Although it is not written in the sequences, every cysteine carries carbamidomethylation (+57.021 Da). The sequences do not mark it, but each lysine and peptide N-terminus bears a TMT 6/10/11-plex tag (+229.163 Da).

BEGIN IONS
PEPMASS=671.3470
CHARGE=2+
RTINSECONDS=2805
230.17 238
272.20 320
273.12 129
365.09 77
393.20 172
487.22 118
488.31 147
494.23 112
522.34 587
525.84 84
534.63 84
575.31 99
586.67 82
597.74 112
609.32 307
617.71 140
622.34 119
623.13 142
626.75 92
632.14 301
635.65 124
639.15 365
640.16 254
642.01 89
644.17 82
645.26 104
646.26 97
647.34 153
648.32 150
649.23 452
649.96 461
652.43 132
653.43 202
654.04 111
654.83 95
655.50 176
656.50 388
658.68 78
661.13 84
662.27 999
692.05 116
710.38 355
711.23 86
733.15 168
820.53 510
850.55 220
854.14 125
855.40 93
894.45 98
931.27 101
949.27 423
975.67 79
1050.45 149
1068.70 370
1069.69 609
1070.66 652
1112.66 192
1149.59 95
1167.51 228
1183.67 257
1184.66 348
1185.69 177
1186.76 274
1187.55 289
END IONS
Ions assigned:
prec-H2O^2	662.27
b2	522.34
y8	820.53
y9	949.27
b8	1068.70
b4	710.38
b3	609.32
y6	632.14
b9	1167.51
b1	393.20
y7	733.15
b8-H2O	1050.45
a2	494.23
b6	894.45
b9-H2O	1149.59
b4+i	711.23
a1	365.09
Possible identities: {"YESTPSSSVR": "very high"}
Modified residues: only the fixed ones
Theoretical neutral mass: 1340.6775 Da
Error: +1.5 ppm
Share of listed intensity explained: 36%
Cleavages seen: 7 of 9
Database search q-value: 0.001
From protein: Uncharacterized protein (PAPYR_11163, A0ABQ8UBL0)
Residues: 311-320
Residues whose order the peaks leave open: P5-S6

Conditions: Organism(s): Paratrimastix pyriformis. Differential centrifugation fractions (9 pellets plus cytosol); SP3 trypsin digestion; TMT10plex labelling; pooled and high-pH reversed-phase fractionated into 8 fractions; nanoLC on 50 cm EASY-Spray column, Orbitrap Fusion SPS-MS3. Conditions of this sample: material: cells; tmt channels: differential centrifugation subcellular fractions (LOPIT). enzyme=trypsin. Acquired on Orbitrap Fusion with CID. Fragment m/z values are accurate only to about 0.5.